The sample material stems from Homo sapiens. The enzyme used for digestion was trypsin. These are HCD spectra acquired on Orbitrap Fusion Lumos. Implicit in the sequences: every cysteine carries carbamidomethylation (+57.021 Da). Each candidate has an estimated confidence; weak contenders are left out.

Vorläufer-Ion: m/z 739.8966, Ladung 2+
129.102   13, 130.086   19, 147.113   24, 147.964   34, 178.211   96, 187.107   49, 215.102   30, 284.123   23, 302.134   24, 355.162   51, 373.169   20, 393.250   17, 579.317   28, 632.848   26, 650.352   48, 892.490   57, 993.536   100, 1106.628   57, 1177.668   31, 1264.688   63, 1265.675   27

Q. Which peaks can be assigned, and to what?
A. 147.11: y1 +K, 393.25: y3 +FV, 579.32: y5 +AD, 650.35: y6 +A, 892.49: y7 +K[GG], 993.54: y8 +T, 1106.63: y9 +L, 1177.67: y10 +A, 1264.69: y11 +S, 632.85: y11^2, 215.10: b2 +DV, 302.13: b3 +S, 373.17: b4 +A, 129.10: y1-H2O, 130.09: y1-NH3, 284.12: b3-H2O, 355.16: b4-H2O, 187.11: a2

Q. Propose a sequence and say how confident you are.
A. DVSALTK[GG]AADFVK (prob. 99%)

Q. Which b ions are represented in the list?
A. b2, b3 and b4.

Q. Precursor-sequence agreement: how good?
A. Calculated m/z: 739.8961; error: +0.7 ppm.

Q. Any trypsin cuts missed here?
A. Zero missed sites.

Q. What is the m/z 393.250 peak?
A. m/z 393.250 is labelled y3, which refers to the last 3 residues (FVK), charge 1+.